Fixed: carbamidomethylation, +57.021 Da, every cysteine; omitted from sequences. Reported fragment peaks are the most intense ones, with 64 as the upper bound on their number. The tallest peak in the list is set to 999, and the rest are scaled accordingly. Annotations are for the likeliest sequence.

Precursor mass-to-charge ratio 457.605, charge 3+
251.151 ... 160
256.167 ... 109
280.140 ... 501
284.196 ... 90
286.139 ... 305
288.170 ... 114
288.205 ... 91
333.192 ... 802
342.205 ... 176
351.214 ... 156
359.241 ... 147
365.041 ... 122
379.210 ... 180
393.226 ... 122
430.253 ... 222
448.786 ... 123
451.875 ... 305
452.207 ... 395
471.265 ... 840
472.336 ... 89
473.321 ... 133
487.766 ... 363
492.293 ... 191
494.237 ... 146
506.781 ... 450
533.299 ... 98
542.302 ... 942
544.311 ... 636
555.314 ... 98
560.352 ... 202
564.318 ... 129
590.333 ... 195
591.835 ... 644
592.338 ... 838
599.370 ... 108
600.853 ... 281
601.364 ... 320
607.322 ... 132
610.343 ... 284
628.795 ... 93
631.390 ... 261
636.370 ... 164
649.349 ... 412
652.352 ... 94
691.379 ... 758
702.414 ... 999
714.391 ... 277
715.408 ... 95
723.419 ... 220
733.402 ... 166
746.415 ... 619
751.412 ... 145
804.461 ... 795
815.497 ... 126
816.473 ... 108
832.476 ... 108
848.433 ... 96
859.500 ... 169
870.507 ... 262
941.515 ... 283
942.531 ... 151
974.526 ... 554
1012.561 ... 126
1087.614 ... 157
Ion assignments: 288.205 = y2+ +IR | 473.321 = y4+ +GK | 560.352 = y5+ +S | 631.390 = y6+ +A | 746.415 = y7+ +D | 859.500 = y8+ +I | 430.253 = y8++ | 974.526 = y9+ +D | 487.766 = y9++ | 1087.614 = y10+ +L | 544.311 = y10++ | 600.853 = y11++ +I | 636.370 = y12++ +A | 284.196 = b3+ +VAI | 542.302 = b11++ | 592.338 = y11-NH3++ | 533.299 = b11-H2O++ | 590.333 = b12-NH3++ | 342.205 = int ILD
Peptide call: VAILDIDASGKIR
Match probability: 0.99
Alternative assignments: none in contention
Modified residues: none | Calculated mass: 1369.7929 Da | Intensity explained: 34% | Cleavages seen: 10 of 12 | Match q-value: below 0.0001 | Protein: Ribosomal protein S1 family protein (MXAN_3559, Q1D6H1) | Position in protein: 492-504 | Protein's organism: Myxococcus xanthus | Observed mass: 1369.793 Da | Residues the ladder does not order: G10-K11, I12-R13
Another precursor seems to contribute: ADVAAHITGTVWK (3+, m/z 456.91): 286.139 = b3+ | 333.192 = y2+ | 691.379 = y6+ | 804.461 = y7+ | 941.515 = y8+ | 1012.561 = y9+

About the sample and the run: Origin (species): Myxococcus xanthus DK 1622. Sample conditions: strain: DK1622 background; material: cells. The sample was digested using trypsin. Acquisition: HCD on Orbitrap Exploris 480.